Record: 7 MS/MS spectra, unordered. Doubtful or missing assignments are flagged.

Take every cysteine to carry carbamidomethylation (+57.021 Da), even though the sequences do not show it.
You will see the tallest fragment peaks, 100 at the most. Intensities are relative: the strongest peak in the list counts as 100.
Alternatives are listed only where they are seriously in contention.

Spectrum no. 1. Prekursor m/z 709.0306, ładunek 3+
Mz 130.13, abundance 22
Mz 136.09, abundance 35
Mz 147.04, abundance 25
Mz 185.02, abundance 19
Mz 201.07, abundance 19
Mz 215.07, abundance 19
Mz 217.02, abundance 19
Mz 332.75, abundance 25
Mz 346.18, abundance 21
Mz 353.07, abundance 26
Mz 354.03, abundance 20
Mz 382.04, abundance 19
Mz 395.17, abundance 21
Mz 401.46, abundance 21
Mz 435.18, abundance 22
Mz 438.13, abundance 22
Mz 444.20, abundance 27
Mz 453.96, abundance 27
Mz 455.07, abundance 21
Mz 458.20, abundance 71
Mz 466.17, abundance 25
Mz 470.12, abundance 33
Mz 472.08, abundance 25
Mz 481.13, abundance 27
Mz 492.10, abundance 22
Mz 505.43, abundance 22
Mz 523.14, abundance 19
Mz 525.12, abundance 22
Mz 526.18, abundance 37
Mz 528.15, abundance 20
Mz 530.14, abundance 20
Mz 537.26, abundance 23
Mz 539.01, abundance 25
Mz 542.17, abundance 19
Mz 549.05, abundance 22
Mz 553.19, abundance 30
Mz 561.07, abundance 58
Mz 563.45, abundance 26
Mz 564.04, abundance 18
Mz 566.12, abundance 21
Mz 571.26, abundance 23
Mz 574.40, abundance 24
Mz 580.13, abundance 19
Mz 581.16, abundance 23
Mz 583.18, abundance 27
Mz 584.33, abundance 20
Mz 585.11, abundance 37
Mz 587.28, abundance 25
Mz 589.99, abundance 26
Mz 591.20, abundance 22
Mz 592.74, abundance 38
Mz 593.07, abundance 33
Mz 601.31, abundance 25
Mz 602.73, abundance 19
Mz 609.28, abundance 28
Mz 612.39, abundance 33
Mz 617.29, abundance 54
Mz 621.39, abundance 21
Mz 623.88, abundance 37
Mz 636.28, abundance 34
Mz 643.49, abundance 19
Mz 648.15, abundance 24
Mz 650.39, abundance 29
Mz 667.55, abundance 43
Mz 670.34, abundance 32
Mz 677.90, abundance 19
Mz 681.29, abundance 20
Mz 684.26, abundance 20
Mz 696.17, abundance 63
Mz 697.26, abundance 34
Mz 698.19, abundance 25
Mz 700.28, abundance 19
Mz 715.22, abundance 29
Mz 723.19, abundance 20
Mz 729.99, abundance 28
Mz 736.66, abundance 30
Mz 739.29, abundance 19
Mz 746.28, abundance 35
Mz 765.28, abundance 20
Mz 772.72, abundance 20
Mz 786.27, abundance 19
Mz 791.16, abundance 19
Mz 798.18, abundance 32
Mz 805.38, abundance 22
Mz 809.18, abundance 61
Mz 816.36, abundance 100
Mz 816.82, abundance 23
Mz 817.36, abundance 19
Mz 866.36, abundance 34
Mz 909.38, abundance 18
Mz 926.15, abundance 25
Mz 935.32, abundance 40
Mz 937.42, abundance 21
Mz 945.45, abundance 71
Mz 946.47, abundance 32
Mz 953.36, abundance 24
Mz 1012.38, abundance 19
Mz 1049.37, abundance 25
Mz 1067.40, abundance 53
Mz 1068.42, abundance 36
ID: SQHIDDLGSNLETQEIVVK (confidence 99%)
Mods: none; Monoisotopic mass: 2124.0699 Da; Precursor mass error: +0.0 ppm; Bonds covered: 13 of 18
Assigned peaks: 816.36 is y7, 458.20 is y4, 945.45 is y8, 696.17 is b6, 809.18 is b7, 1067.40 is b10, 1068.42 is b10 isotope, 866.36 is b8, 697.26 is b6 isotope, 946.47 is y8 isotope, 715.22 is y13 2+ or y6, 353.07 is b3, 466.17 is b4, 147.04 is y1, 1049.37 is b10-H2O, 587.28 is y5, 953.36 is b9, 581.16 is b5, 438.13 is a4, 772.72 is y14 2+

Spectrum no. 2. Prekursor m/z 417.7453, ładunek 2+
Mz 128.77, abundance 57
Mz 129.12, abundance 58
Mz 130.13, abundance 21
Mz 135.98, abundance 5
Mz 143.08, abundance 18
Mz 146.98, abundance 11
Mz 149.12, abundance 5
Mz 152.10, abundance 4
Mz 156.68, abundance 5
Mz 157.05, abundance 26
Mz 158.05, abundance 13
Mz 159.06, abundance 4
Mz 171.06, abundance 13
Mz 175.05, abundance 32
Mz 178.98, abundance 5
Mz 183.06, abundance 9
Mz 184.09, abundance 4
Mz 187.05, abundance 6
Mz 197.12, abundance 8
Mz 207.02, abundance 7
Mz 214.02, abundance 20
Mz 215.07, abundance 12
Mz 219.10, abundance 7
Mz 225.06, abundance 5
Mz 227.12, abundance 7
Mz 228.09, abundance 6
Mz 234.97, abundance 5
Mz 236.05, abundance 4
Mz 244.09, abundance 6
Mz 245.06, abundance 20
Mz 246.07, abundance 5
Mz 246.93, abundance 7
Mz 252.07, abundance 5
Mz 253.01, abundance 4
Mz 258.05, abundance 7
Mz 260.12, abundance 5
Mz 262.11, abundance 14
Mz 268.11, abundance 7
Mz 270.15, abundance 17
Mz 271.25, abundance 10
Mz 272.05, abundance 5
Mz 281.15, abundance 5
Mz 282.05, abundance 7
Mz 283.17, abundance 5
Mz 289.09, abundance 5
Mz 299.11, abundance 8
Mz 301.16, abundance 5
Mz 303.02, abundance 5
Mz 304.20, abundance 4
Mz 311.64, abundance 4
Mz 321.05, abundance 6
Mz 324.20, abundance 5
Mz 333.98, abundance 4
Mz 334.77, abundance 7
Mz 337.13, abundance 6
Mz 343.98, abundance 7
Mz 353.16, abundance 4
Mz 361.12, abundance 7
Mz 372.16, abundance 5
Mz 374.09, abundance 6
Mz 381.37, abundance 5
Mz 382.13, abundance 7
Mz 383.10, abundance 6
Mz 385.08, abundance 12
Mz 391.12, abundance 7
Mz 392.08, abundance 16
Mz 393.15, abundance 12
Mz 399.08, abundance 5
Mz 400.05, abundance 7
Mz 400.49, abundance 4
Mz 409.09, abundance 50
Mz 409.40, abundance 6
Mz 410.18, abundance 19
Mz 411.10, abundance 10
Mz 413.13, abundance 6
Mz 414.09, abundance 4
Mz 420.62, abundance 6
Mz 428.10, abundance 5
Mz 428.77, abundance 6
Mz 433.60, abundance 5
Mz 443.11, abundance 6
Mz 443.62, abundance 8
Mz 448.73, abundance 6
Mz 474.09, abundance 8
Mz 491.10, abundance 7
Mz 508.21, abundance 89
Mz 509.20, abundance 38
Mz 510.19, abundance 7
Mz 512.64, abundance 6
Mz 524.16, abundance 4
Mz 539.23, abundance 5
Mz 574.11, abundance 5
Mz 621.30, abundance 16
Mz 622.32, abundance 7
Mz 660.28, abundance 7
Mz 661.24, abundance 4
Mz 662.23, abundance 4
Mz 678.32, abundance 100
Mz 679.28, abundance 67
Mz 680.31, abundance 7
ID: GVGIVFSR (confidence 99%)
Mods: none; Monoisotopic mass: 833.4759 Da; Precursor mass error: +0.1 ppm; Bonds covered: 5 of 7
Assigned peaks: 678.32 is y6, 508.21 is y4, 129.12 is a2, 509.20 is y4 isotope, 175.05 is y1, 157.05 is b2, 245.06 is y2-NH3, 214.02 is b3, 621.30 is y5, 392.08 is y3-NH3, 262.11 is y2, 299.11 is a4, 622.32 is y5 isotope, 391.12 is y3-H2O, 244.09 is y2-H2O

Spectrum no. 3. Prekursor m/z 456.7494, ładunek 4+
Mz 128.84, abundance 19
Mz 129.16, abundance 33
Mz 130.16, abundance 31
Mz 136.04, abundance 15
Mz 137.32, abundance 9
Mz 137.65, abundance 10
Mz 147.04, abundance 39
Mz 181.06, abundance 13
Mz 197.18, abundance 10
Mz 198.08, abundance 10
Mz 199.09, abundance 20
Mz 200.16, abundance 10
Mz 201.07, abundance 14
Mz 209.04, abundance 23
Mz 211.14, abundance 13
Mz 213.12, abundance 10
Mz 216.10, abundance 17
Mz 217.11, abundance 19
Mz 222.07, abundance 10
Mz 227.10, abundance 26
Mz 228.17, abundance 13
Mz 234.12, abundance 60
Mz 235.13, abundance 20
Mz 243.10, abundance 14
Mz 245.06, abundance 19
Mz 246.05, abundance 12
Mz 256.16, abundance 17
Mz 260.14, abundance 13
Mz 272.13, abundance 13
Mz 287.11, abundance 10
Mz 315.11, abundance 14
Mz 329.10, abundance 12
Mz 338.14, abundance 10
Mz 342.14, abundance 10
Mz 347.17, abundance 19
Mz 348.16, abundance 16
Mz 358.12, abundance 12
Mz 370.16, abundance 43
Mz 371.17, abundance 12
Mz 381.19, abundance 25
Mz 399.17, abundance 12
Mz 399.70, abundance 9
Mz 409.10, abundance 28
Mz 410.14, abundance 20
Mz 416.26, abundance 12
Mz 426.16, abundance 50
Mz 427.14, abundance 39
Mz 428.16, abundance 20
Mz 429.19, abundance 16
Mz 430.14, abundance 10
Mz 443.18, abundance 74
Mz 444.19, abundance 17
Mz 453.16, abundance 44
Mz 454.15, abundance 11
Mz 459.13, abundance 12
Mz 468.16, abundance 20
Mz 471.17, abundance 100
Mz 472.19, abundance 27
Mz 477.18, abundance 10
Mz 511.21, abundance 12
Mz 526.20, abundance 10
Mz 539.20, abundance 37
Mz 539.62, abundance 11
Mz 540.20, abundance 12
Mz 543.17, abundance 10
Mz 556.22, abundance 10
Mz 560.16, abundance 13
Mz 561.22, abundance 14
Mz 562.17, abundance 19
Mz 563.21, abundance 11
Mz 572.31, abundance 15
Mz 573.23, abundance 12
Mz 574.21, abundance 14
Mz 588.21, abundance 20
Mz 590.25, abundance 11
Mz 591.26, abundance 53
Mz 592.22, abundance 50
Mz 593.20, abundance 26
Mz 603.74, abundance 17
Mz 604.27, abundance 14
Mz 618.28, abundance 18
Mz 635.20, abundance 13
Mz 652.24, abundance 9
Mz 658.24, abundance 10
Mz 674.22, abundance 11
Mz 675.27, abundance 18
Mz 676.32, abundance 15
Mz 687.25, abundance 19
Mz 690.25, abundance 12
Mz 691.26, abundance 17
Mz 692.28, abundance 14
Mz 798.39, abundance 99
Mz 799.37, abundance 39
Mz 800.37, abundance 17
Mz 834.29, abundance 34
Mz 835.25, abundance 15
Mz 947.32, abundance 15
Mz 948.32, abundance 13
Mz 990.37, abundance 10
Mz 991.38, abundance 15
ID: RVNTFAEAHPEAQIIK (confidence 98%)
Mods: none; Monoisotopic mass: 1822.9690 Da; Precursor mass error: -0.3 ppm; Bonds covered: 10 of 15
Assigned peaks: 471.17 is b4, 798.39 is y7, 453.16 is b4-H2O, 370.16 is b3, 799.37 is y7 isotope, 147.04 is y1, 834.29 is y15 2+, 472.19 is b4 isotope, 468.16 is y8 2+, 618.28 is b5, 603.74 is y11 2+, 256.16 is b2, 572.31 is y5, 260.14 is y2, 371.17 is b3 isotope, 454.15 is b4-H2O isotope

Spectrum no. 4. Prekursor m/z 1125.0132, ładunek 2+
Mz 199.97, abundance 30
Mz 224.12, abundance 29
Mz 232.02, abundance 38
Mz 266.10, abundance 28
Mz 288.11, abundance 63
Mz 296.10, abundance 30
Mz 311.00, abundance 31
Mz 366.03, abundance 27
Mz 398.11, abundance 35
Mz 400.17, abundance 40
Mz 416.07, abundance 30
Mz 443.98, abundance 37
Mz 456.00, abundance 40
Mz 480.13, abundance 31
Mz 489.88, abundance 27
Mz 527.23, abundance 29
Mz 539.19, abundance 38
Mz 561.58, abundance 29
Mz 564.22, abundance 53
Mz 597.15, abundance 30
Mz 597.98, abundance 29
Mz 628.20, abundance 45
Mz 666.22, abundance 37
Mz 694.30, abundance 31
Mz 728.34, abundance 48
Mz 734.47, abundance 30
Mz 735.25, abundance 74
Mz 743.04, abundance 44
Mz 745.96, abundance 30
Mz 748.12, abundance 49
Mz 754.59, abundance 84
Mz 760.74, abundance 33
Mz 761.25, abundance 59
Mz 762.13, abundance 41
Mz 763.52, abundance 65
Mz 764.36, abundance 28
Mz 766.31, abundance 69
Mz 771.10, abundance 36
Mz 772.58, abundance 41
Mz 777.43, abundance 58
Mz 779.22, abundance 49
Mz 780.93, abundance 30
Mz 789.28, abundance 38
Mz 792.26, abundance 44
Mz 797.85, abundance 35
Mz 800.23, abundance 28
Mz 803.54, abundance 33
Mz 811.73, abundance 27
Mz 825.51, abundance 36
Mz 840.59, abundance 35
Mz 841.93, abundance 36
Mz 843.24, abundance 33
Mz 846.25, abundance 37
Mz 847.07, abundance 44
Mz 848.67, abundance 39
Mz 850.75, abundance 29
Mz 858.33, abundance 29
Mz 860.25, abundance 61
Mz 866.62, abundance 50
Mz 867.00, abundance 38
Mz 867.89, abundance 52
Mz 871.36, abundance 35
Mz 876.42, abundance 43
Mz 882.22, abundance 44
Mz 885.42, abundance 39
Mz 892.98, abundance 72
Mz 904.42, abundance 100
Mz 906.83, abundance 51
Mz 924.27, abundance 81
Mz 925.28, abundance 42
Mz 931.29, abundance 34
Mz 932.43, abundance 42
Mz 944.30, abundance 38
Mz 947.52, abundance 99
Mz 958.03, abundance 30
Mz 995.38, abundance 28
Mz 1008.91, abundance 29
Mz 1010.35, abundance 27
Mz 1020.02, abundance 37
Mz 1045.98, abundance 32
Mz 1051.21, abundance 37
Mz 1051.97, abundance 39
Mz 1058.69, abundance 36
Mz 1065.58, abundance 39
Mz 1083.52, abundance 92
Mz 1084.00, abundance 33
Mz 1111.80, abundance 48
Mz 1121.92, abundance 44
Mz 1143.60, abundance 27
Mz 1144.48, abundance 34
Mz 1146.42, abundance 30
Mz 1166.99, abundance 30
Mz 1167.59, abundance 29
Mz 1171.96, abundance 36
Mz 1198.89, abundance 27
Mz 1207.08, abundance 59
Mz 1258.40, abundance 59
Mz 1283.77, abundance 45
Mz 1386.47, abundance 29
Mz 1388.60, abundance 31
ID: QALSQAEAGADIVAPSDM[+15.9949]MDGR (confidence 45%) / QALSQAEAGADIVAPSDMM[+15.9949]DGR (confidence 40%)
These differ only in where the modification sits.
Assigned peaks (top candidate): 924.27 is y8, 761.25 is y15 2+, 728.34 is b7, 925.28 is y8 isotope, 400.17 is b4, 232.02 is y2, 199.97 is b2, 296.10 is b3-NH3, 995.38 is y9

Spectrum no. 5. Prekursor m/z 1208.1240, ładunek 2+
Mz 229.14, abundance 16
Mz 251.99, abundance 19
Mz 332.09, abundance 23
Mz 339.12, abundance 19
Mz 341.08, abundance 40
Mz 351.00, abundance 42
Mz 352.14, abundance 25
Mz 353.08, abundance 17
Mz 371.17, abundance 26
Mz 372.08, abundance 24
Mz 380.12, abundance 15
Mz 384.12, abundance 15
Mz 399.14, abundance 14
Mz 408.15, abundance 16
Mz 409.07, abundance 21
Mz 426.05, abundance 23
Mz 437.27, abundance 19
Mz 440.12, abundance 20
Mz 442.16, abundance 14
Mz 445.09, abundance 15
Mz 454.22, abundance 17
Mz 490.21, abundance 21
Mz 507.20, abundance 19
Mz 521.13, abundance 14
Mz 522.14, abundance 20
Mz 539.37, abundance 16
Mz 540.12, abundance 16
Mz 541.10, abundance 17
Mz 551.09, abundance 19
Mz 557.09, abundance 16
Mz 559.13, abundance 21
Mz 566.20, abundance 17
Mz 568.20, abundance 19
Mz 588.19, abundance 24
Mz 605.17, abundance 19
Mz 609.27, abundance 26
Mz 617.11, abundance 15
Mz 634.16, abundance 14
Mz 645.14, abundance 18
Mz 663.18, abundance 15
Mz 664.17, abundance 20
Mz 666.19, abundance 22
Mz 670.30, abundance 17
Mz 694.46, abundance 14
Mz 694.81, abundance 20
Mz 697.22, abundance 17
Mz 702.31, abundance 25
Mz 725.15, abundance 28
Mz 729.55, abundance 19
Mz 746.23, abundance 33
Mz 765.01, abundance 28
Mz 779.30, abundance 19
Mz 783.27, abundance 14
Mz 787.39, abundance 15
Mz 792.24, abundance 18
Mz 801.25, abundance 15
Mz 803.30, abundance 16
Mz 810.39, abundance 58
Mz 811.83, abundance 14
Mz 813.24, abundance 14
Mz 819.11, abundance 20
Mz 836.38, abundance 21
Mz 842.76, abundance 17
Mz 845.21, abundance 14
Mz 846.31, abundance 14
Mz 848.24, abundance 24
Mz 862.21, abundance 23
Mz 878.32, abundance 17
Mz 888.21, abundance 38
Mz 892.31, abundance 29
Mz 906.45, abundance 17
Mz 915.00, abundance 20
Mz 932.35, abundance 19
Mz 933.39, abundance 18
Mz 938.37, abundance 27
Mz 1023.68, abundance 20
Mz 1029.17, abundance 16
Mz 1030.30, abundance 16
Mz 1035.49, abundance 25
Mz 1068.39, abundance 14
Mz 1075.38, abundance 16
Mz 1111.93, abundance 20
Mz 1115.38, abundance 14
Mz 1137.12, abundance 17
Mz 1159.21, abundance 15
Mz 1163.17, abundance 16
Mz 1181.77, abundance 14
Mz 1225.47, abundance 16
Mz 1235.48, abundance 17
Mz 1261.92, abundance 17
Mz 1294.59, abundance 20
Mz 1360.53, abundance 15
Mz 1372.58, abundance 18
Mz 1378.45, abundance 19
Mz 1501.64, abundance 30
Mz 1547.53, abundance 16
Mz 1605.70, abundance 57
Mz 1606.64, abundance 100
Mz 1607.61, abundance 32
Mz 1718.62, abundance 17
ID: [-17.0265]-QQTLDKLPTGTEIDEIIGAAYR (confidence 90%)
Mods: cyclisation to pyroglutamate on the N-terminus; Monoisotopic mass: 2414.2329 Da; Precursor mass error: +0.2 ppm; Bonds covered: 6 of 21
Assigned peaks: 810.39 is b7, 1605.70 is y15, 341.08 is b3, 892.31 is y8, 409.07 is y3, 551.09 is b5-H2O, 437.27 is b4-NH3, 792.24 is b7-H2O, 697.22 is b6, 541.10 is a5, 1718.62 is y16, 454.22 is b4, 803.30 is y15 2+

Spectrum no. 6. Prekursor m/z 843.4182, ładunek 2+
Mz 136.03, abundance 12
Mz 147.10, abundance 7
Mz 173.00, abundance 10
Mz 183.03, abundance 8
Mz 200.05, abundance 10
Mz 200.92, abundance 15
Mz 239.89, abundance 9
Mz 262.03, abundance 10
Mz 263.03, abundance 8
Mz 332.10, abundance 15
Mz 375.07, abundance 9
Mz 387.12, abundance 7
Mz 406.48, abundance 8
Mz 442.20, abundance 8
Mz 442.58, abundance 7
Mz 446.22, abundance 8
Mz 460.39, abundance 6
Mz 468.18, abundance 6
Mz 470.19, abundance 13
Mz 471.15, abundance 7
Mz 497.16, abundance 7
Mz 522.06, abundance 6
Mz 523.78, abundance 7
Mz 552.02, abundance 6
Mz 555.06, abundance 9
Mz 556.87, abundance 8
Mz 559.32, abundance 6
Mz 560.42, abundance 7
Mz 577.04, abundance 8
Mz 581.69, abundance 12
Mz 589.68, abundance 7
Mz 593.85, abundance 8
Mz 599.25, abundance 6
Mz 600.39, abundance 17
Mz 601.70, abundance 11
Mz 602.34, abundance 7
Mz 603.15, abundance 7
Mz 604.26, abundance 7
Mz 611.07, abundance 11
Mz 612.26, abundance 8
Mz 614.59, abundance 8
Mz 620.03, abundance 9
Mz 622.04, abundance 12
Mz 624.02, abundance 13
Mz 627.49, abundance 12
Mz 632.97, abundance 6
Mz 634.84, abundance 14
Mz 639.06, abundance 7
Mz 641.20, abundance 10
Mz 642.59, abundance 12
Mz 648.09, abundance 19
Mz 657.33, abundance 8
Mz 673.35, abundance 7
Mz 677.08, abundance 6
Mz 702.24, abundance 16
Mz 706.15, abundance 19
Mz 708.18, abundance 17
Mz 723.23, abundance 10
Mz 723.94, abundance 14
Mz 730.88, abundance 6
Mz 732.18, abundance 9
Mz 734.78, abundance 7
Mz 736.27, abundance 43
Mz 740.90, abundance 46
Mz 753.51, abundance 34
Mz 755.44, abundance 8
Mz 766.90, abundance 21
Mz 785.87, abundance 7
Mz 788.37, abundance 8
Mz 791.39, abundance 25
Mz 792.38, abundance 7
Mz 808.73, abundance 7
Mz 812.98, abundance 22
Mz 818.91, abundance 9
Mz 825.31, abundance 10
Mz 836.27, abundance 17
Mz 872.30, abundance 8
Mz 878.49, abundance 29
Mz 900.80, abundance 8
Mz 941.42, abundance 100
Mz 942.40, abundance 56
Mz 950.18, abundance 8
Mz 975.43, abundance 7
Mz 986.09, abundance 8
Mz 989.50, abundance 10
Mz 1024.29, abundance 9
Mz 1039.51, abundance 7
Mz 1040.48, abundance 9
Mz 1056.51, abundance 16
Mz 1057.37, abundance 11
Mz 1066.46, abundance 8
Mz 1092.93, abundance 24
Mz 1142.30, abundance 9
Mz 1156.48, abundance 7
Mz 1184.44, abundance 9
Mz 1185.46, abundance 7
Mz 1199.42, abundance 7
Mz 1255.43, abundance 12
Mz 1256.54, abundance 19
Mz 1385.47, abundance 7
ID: EAMVAQDPGNNIASLR (confidence 99%)
Mods: none; Monoisotopic mass: 1684.8203 Da; Precursor mass error: +0.9 ppm; Bonds covered: 10 of 15
Assigned peaks: 941.42 is y9, 942.40 is y9 isotope, 1056.51 is y10, 200.92 is b2, 332.10 is b3, 1255.43 is y12, 1057.37 is y10 isotope, 825.31 is b8-NH3, 173.00 is a2, 375.07 is y3, 1184.44 is y11, 446.22 is y4, 183.03 is b2-H2O, 1039.51 is y10-NH3, 602.34 is a6, 1185.46 is y11 isotope, 673.35 is y6, 559.32 is y5

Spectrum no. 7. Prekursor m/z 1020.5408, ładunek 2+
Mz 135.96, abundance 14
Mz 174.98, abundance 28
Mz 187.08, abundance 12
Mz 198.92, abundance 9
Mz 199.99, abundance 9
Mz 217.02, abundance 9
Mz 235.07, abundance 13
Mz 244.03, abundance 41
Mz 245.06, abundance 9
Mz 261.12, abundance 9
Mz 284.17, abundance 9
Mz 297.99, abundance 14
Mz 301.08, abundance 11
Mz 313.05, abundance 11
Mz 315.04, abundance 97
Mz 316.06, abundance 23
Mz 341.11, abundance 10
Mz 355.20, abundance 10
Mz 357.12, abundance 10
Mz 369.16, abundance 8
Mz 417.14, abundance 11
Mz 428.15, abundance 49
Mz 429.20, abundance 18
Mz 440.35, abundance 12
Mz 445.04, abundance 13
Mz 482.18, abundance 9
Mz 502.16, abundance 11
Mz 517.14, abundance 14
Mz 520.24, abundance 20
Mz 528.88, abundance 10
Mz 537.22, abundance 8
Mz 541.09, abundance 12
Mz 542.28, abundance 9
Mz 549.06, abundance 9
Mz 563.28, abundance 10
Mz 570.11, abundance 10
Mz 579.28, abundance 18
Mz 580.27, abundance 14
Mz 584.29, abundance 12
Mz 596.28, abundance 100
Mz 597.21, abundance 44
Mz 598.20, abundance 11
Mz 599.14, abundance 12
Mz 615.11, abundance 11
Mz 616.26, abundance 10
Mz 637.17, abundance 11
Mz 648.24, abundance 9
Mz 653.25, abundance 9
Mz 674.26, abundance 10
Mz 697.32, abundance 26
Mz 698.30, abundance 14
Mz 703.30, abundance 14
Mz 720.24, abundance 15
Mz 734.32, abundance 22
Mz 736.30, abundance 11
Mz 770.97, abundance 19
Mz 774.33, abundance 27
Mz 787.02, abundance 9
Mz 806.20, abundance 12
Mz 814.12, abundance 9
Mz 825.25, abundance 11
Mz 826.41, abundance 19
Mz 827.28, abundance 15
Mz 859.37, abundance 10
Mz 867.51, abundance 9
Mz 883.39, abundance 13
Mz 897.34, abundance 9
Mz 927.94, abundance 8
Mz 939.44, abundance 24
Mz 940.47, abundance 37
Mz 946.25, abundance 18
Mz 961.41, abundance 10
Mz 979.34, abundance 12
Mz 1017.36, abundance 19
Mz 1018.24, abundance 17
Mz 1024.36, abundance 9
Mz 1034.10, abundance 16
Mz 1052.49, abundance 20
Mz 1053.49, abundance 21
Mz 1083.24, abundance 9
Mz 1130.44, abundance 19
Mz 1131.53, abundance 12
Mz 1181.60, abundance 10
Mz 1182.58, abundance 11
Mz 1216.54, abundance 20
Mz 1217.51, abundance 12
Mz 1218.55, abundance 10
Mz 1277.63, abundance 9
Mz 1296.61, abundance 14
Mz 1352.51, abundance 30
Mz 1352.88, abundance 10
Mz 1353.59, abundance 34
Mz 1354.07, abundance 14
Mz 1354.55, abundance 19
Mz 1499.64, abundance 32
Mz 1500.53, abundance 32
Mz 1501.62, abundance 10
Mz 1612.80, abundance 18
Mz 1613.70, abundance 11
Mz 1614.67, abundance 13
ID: DQAIIFGNEILETPPQVR (confidence 99%)
Mods: none; Monoisotopic mass: 2039.0688 Da; Precursor mass error: -0.8 ppm; Bonds covered: 13 of 17
Assigned peaks: 596.28 is y5, 315.04 is b3, 428.15 is b4, 597.21 is y5 isotope, 244.03 is b2, 1499.64 is y13, 1500.53 is y13 isotope, 1352.51 is y12, 174.98 is y1, 697.32 is y6, 939.44 is y8, 1052.49 is y9, 826.41 is y7, 579.28 is y5-NH3, 429.20 is b4 isotope, 1612.80 is y14, 297.99 is b3-NH3, 698.30 is y6 isotope, 541.09 is b5, 1613.70 is y14 isotope, 1181.60 is y10, 859.37 is b8, 648.24 is y11 2+, 1277.63 is y11-H2O, 482.18 is y4-NH3

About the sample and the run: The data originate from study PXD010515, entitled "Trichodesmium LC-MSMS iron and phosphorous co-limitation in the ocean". The material is from Trichodesmium erythraeum IMS101. Conditions of this sample: strain: IMS101. Proteins were subjected to digestion with trypsin. Mass spectrometer: Orbitrap Fusion. Expect fragment mass errors of up to 0.5 m/z.